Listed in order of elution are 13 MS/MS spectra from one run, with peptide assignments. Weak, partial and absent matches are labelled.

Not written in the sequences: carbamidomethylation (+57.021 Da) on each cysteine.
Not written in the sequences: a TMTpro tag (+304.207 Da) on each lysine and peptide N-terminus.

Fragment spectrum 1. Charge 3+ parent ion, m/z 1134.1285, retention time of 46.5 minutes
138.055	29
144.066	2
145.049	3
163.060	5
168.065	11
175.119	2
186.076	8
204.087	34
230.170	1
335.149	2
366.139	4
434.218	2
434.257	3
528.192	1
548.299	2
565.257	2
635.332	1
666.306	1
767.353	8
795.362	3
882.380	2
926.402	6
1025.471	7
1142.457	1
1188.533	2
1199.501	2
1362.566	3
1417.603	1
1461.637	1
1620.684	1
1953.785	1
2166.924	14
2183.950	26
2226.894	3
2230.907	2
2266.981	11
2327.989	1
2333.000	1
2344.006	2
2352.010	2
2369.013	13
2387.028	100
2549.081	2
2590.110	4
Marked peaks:
ion	m/z
y1	175.12
y2	335.15
y3	434.22
y4	565.26
y5	666.31
y6	767.35
y7	882.38
b1	434.26
b2	548.30
b3	635.33
b4	795.36
b5	926.40
b6	1025.47
b7	1188.53
b9	1417.60
y9-NH3	1142.46
oxonium HexNAc fragment	138.06
oxonium HexNAc fragment	144.07
oxonium HexNAc-2H2O	168.07
oxonium HexNAc-H2O	186.08
oxonium HexNAc	204.09
oxonium HexHexNAc	366.14
oxonium Hex2HexNAc	528.19
Y0	2183.95
Y1	2387.03
Y2	2590.11
What it could be:
* ENSCMVYNDTTMVCR plus an N-glycan of composition HexNAc2Hex5 (+1216.423 Da), site not determined: highly likely

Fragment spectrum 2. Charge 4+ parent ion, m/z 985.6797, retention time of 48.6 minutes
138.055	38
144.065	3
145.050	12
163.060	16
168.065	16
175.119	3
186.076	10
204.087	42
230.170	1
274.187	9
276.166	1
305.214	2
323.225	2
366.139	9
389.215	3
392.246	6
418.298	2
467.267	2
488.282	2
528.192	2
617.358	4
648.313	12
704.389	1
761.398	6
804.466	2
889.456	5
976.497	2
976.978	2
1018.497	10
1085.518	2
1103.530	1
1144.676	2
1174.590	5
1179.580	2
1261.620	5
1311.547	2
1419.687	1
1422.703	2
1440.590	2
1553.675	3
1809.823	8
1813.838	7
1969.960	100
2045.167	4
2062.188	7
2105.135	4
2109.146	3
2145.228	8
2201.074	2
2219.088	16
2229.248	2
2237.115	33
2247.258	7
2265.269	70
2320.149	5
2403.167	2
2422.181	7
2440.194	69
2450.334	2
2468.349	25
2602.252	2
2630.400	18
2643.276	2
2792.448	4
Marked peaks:
ion	m/z
y1	175.12
y2	274.19
y3	389.22
y4	488.28
y5	648.31
y6	761.40
y7	889.46
y8	1018.50
y10	1174.59
y11	1261.62
y13	1419.69
b1	392.25
b3	617.36
b4	704.39
b7	976.50
b9-NH3	1103.53
oxonium HexNAc fragment	138.06
oxonium HexNAc fragment	144.07
oxonium HexNAc-2H2O	168.07
oxonium HexNAc-H2O	186.08
oxonium HexNAc	204.09
oxonium HexHexNAc	366.14
oxonium Hex2HexNAc	528.19
Y0	2237.12
Y1	2440.19
Y2	2643.28
whole tag	305.21
What it could be:
* SPQSN[Glycan:HexNAc2Hex8]GTSGVEQICVDVR: highly likely
Intensity explained: 46%
Cleavages seen: 14 of 17
Protein's organism: Rattus norvegicus
Stretches of unproven order: P2-Q3, G6-T7, G9-V10

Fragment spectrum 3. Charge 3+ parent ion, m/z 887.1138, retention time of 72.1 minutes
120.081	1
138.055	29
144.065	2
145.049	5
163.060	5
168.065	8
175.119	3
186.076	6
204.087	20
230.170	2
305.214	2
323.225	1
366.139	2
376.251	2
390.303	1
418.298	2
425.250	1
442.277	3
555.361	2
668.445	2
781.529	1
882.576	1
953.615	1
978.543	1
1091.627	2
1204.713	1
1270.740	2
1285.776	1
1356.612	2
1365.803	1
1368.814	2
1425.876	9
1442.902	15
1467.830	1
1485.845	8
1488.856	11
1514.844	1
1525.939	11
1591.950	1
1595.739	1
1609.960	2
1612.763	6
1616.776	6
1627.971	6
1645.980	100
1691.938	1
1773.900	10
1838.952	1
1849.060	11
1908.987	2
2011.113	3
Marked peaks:
ion	m/z
y1	175.12
y4	442.28
y5	555.36
y6	668.45
y7	781.53
y8	882.58
y9	953.62
b1	376.25
y4-NH3	425.25
oxonium HexNAc fragment	138.06
oxonium HexNAc fragment	144.07
oxonium HexNAc-2H2O	168.07
oxonium HexNAc-H2O	186.08
oxonium HexNAc	204.09
oxonium HexHexNAc	366.14
Y0	1442.90
Y1	1645.98
Y2	1849.06
Y3	2011.11
whole tag	305.21
What it could be:
* AN[Glycan:HexNAc2Hex5]ATLLLGPLR: highly likely
Intensity explained: 67%
Cleavages seen: 8 of 10
Protein's organism: Rattus norvegicus
Stretches of unproven order: G8-L10

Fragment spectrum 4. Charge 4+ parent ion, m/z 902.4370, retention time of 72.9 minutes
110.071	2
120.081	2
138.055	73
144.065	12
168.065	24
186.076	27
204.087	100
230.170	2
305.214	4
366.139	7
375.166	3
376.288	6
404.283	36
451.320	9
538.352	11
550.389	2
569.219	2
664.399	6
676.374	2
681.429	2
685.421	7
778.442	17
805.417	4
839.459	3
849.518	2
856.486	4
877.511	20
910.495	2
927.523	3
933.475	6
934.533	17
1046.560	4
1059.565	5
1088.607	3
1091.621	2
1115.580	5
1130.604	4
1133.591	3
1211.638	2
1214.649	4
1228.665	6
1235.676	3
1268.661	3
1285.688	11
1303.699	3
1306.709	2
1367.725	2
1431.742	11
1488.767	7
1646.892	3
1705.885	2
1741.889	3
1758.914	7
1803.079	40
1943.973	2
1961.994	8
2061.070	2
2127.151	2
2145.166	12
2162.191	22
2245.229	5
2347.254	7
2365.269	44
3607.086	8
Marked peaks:
ion	m/z
y1	451.32
y2	538.35
y3	685.42
y5	856.49
y6	927.52
y9	1228.67
y10	1285.69
y14	1758.91
b1	404.28
b3	664.40
b4	778.44
b5	877.51
b6	934.53
b8	1088.61
b9	1235.68
b10	1306.71
y5-NH3	839.46
y6-NH3	910.50
y9-NH3	1211.64
y10-NH3	1268.66
y11-NH3	1367.73
y14-NH3	1741.89
a1	376.29
a5	849.52
oxonium HexNAc fragment	138.06
oxonium HexNAc fragment	144.07
oxonium HexNAc-2H2O	168.07
oxonium HexNAc-H2O	186.08
oxonium HexNAc	204.09
oxonium HexHexNAc	366.14
Y0	2162.19
Y1	2365.27
int PYN	375.17
F immonium	120.08
whole tag	305.21
What it could be:
* VPYNVGPGFAGNFSK carrying about 1445 Da of N-glycan of unsettled composition: highly likely

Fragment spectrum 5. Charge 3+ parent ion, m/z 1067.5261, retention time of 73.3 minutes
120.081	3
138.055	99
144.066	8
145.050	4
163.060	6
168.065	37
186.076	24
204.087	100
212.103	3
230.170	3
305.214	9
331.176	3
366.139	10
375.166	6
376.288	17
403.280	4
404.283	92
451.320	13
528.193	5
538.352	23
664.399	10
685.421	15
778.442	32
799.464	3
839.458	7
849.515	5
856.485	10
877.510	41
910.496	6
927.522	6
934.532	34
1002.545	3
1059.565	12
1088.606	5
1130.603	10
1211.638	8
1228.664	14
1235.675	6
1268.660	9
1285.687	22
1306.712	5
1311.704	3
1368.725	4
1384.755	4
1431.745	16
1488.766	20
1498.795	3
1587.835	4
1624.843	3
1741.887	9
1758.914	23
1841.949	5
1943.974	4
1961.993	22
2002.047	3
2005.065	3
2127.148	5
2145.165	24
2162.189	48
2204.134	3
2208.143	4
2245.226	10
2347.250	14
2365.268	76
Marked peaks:
ion	m/z
y1	451.32
y2	538.35
y3	685.42
y4	799.46
y5	856.49
y6	927.52
y9	1228.66
y10	1285.69
y11	1384.76
y12	1498.80
y14	1758.91
b1	404.28
b3	664.40
b4	778.44
b5	877.51
b6	934.53
b8	1088.61
b9	1235.68
b10	1306.71
b13	1624.84
y5-NH3	839.46
y6-NH3	910.50
y9-NH3	1211.64
y10-NH3	1268.66
y14-NH3	1741.89
a1	376.29
a5	849.52
oxonium HexNAc fragment	138.06
oxonium HexNAc fragment	144.07
oxonium HexNAc-2H2O	168.07
oxonium HexNAc-H2O	186.08
oxonium HexNAc	204.09
oxonium HexHexNAc	366.14
oxonium Hex2HexNAc	528.19
Y0	2162.19
Y1	2365.27
int GPG	212.10
int PYN	375.17
F immonium	120.08
whole tag	305.21
What it could be:
* VPYNVGPGFAGNFSK, glycosylated (about 1038 Da of glycan, composition uncertain): highly likely

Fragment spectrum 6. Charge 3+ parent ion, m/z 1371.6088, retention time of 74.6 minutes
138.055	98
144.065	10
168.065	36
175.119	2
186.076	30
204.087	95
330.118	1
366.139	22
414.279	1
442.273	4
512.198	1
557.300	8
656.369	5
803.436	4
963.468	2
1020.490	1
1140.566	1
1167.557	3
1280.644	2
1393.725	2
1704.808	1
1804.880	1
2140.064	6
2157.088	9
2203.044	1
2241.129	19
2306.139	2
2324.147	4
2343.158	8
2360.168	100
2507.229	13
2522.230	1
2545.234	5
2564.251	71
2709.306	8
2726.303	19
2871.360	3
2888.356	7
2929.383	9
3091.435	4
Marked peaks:
ion	m/z
y1	175.12
b1	442.27
b2	557.30
b3	656.37
b4	803.44
b5	963.47
b6	1020.49
b7	1167.56
b8	1280.64
b9	1393.73
a1	414.28
oxonium HexNAc fragment	138.06
oxonium HexNAc fragment	144.07
oxonium HexNAc-2H2O	168.07
oxonium HexNAc-H2O	186.08
oxonium HexNAc	204.09
oxonium HexHexNAc	366.14
oxonium HexHexNAcFuc	512.20
Y0	2157.09
Y1	2360.17
Y2+Fuc	2709.31
What it could be:
* HDVFCGFLLCTNLTR plus an N-glycan near 1956 Da; its composition is open: highly likely

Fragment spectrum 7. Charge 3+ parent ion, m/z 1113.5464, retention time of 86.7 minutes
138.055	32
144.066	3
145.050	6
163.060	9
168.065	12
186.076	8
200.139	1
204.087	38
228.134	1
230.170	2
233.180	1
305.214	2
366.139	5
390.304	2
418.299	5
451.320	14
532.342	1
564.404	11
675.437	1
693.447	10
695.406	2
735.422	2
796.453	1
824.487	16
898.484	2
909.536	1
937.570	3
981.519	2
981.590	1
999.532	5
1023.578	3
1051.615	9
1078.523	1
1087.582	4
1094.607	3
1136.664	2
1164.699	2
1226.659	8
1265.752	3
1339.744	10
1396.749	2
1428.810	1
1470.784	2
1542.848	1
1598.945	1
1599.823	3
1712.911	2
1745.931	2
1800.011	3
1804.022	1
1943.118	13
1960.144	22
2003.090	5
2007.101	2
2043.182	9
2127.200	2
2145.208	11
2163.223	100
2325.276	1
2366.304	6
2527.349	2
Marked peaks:
ion	m/z
y1	451.32
y2	564.40
y3	693.45
y4	824.49
y5	937.57
y6	1051.62
y7	1164.70
y8	1265.75
y9	1428.81
y10	1542.85
b1	418.30
b2	532.34
b3	695.41
b4	796.45
b5	909.54
b6	1023.58
b7	1136.66
b9	1396.75
y3-H2O	675.44
a1	390.30
oxonium HexNAc fragment	138.06
oxonium HexNAc fragment	144.07
oxonium HexNAc-2H2O	168.07
oxonium HexNAc-H2O	186.08
oxonium HexNAc	204.09
oxonium HexHexNAc	366.14
Y0	1960.14
Y1	2163.22
Y2	2366.30
int IN-CO	200.14
int IN	228.13
whole tag	305.21
What it could be:
* IN[Glycan:HexNAc2Hex6]YTINIMELK: highly likely
Intensity explained: 74%
Cleavages seen: 10 of 10
Protein's organism: Rattus norvegicus
Stretches of unproven order: none

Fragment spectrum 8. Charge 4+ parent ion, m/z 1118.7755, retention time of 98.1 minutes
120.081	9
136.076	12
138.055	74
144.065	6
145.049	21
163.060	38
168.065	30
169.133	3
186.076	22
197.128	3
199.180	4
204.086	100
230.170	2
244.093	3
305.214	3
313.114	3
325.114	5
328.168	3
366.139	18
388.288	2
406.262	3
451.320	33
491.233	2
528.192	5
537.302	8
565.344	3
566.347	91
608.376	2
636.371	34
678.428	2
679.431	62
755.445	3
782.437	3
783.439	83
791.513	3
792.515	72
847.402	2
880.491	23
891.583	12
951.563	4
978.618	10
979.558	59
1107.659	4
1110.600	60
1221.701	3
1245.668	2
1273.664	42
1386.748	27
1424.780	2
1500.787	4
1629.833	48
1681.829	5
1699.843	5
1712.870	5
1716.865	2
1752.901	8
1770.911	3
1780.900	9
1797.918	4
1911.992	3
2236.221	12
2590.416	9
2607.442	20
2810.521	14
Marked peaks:
ion	m/z
y1	451.32
y2	566.35
y3	679.43
y4	792.52
y5	891.58
y6	978.62
y7	1107.66
y8	1221.70
b1	406.26
b2	537.30
b3	636.37
b4	783.44
b5	880.49
b6	979.56
b7	1110.60
b8	1273.66
b9	1386.75
b10	1500.79
b11	1629.83
b12	1716.87
b12-NH3	1699.84
b13-H2O	1797.92
b14-NH3	1911.99
a3	608.38
a4	755.45
a6	951.56
a8	1245.67
oxonium HexNAc fragment	138.06
oxonium HexNAc fragment	144.07
oxonium HexNAc-2H2O	168.07
oxonium HexNAc-H2O	186.08
oxonium HexNAc	204.09
oxonium HexHexNAc	366.14
oxonium Hex2HexNAc	528.19
Y0	2607.44
Y1	2810.52
int PV-CO	169.13
int PV	197.13
int NE	244.09
int PVM	328.17
int PVMY	491.23
F immonium	120.08
Y immonium	136.08
whole tag	305.21
What it could be:
* TMVFPVMYLN[Glycan:HexNAc2Hex9]ESVLIDK: highly likely
Intensity explained: 88%
Cleavages seen: 16 of 16
Protein's organism: Rattus norvegicus
Stretches of unproven order: none

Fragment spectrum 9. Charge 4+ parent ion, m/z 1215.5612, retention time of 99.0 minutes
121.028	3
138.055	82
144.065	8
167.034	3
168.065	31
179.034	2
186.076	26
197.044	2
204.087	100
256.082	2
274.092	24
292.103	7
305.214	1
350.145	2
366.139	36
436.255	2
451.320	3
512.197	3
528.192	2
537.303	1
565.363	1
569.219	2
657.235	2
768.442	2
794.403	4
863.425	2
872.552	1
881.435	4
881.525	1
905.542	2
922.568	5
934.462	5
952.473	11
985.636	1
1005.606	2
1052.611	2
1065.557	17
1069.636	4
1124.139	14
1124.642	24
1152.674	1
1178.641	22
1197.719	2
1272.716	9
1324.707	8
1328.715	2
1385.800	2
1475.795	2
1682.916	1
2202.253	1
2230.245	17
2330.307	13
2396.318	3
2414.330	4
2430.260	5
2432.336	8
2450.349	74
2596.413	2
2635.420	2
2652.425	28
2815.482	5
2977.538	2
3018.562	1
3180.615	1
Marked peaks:
ion	m/z
y1	451.32
y2	565.36
y5	922.57
y6	1069.64
b1	436.26
b2	537.30
b4	794.40
b5	881.44
b6	952.47
b7	1065.56
b8	1178.64
b12	1682.92
y5-NH3	905.54
y6-NH3	1052.61
b5-H2O	863.43
b6-H2O	934.46
oxonium HexNAc fragment	138.06
oxonium HexNAc fragment	144.07
oxonium HexNAc-2H2O	168.07
oxonium HexNAc-H2O	186.08
oxonium HexNAc	204.09
oxonium NeuAc-H2O	274.09
oxonium NeuAc	292.10
oxonium HexHexNAc	366.14
oxonium HexHexNAcFuc	512.20
oxonium Hex2HexNAc	528.19
oxonium HexHexNAcNeuAc	657.24
Y0²⁺	1124.14
Y1	2450.35
Y1+Fuc	2596.41
Y3	2815.48
Y4	2977.54
whole tag	305.21
Y0²⁺ 13C	1124.64
What it could be:
* MTQESALIFPFLNK plus an N-glycan near 2612 Da; its composition is open: highly likely

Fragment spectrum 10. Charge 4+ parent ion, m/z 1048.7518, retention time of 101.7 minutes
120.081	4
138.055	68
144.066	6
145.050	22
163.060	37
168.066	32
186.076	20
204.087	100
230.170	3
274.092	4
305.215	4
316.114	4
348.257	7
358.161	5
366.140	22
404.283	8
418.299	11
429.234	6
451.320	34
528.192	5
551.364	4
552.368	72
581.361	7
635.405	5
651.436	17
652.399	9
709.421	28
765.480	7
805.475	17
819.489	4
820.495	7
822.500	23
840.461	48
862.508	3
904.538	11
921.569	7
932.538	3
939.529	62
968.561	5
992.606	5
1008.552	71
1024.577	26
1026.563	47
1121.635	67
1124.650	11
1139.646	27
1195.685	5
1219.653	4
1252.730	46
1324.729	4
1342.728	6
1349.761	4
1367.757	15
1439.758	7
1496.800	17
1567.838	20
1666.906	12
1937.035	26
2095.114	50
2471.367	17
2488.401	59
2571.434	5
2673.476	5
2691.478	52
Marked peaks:
ion	m/z
y1	451.32
y2	552.37
y3	651.44
y4	765.48
y5	822.50
y6	921.57
y7	992.61
y10	1349.76
b1	418.30
b2	581.36
b3	652.40
b4	709.42
b5	840.46
b6	939.53
b7	1026.56
b8	1139.65
b9	1252.73
b10	1367.76
b11	1496.80
b12	1567.84
b13	1666.91
b16	1937.04
y5-NH3	805.48
y6-NH3	904.54
y9-NH3	1219.65
b7-H2O	1008.55
oxonium HexNAc fragment	138.06
oxonium HexNAc fragment	144.07
oxonium HexNAc-2H2O	168.07
oxonium HexNAc-H2O	186.08
oxonium HexNAc	204.09
oxonium HexHexNAc	366.14
oxonium Hex2HexNAc	528.19
Y0	2488.40
Y1	2691.48
int DEA	316.11
int LDE	358.16
int SLLD	429.23
whole tag	305.22
What it could be:
* IYAGMVSLLDEAVGN[Glycan:HexNAc2Hex8]VTK selected as M+1: highly likely
Intensity explained: 76%
Cleavages seen: 17 of 17
Protein's organism: Rattus norvegicus
Stretches of unproven order: none

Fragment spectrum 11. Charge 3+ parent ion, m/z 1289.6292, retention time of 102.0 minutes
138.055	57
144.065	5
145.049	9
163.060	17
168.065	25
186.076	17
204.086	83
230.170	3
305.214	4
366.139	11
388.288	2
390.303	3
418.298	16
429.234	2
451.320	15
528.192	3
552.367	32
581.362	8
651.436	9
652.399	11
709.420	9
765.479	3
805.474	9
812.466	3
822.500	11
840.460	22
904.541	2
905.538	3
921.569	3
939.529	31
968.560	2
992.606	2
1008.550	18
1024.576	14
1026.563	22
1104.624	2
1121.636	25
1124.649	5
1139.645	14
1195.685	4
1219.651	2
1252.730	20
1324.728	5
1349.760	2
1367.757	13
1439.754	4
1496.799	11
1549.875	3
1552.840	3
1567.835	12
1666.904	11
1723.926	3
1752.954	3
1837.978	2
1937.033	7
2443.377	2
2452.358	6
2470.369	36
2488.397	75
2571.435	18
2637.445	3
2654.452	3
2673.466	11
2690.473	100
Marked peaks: nothing assigned
What it could be: no peptide assigned

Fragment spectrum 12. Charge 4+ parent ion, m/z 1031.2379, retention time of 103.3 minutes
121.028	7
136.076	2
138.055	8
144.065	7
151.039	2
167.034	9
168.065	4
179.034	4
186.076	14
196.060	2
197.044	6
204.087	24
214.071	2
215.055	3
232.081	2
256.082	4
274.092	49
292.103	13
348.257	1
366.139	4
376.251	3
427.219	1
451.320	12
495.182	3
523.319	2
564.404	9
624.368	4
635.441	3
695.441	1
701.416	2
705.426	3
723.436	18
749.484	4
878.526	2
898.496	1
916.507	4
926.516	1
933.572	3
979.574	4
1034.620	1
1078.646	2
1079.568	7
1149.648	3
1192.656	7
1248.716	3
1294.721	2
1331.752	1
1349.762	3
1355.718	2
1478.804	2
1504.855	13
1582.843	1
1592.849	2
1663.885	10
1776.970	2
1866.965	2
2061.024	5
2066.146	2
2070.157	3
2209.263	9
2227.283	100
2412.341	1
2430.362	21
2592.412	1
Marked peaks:
ion	m/z
y1	451.32
y2	564.40
y3	635.44
y4	749.48
y5	878.53
y6	979.57
y7	1078.65
y9	1294.72
y11	1504.86
y14²⁺	926.52
b1	376.25
b2	523.32
b3	624.37
b4	723.44
b6	933.57
b7	1034.62
b8	1149.65
b9	1248.72
b10	1349.76
b11	1478.80
b12	1592.85
b13	1663.89
b14	1776.97
b4-H2O	705.43
b10-H2O	1331.75
a1	348.26
a4	695.44
oxonium HexNAc fragment	138.06
oxonium HexNAc fragment	144.07
oxonium HexNAc-2H2O	168.07
oxonium HexNAc-H2O	186.08
oxonium HexNAc	204.09
oxonium NeuAc-H2O	274.09
oxonium NeuAc	292.10
oxonium HexHexNAc	366.14
Y0	2227.28
Y1	2430.36
int PITD	427.22
What it could be:
* AFTVPITDVTENALK with O-linked sugar of composition HexNAc2Hex2NeuAc4 (+1894.646 Da) (unlocalised): highly likely

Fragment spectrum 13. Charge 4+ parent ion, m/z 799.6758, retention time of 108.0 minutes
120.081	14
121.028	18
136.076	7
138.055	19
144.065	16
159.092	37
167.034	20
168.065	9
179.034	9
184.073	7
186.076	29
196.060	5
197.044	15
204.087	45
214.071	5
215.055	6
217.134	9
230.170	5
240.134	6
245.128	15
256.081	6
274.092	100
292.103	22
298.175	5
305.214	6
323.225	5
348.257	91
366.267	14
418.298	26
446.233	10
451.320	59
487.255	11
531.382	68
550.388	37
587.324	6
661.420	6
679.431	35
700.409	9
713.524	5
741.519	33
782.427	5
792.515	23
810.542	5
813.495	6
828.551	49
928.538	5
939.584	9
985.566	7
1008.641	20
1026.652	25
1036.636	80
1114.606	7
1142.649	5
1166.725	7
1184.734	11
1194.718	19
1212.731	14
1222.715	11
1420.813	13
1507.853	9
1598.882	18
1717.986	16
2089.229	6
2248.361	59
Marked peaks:
ion	m/z
y1	451.32
y2	550.39
y3	679.43
y4	792.52
y5	939.58
y6	1036.64
y7	1222.72
y9	1420.81
y10	1507.85
y12	1717.99
b1	418.30
b2	531.38
b4	741.52
b5	828.55
b7	1026.65
b8	1212.73
y3-H2O	661.42
b5-H2O	810.54
b7-H2O	1008.64
b8-H2O	1194.72
a4	713.52
a8	1184.73
oxonium HexNAc fragment	138.06
oxonium HexNAc fragment	144.07
oxonium HexNAc-2H2O	168.07
oxonium HexNAc-H2O	186.08
oxonium HexNAc	204.09
oxonium NeuAc-H2O	274.09
oxonium NeuAc	292.10
Y0	2248.36
int PF-CO	217.13
int PF	245.13
int PIS	298.18
int PFLE	487.26
F immonium	120.08
W immonium	159.09
whole tag	305.21
What it could be:
* LLPISPTWPFLEVK plus O-linked sugar of composition HexNAc1Hex1NeuAc2 (+947.323 Da), site not determined: highly likely

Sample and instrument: Organism(s): Rattus norvegicus. Experimental condition: material: hippocampus; time: aged (70 weeks old at start); tmt mix: ethanol gavage and water gavage rats; fraction: 12. Peptides were produced with trypsin as the protease. Instrument: Q Exactive HF.